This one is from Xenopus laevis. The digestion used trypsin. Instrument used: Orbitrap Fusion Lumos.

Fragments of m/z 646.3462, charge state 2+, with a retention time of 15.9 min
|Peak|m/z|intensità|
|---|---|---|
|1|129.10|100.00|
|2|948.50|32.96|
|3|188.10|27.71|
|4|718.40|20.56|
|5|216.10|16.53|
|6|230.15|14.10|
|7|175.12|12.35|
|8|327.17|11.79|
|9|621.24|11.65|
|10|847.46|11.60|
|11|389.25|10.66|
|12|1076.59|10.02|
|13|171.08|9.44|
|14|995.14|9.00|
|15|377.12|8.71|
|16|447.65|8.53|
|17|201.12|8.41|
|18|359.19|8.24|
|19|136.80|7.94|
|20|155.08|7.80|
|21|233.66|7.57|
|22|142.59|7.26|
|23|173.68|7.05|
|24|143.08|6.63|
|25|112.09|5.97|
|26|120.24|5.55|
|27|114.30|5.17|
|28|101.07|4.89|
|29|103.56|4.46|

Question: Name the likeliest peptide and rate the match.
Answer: NTKTEISELTR (99%)

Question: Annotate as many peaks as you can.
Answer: 948.50 is y8 | 188.10 is a2 | 216.10 is b2 | 175.12 is y1 | 327.17 is b3-NH3 | 847.46 is y7 | 389.25 is y3 | 1076.59 is y9 | 359.19 is internal KTE | 112.09 is imm. R-NH3

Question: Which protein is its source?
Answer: Keratin, type II cytoskeletal 8 (P08776), residues 310 to 320 (not unique: other genes encoding it, 1).

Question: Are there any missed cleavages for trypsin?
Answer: Missed cleavage count: 1; located after K3.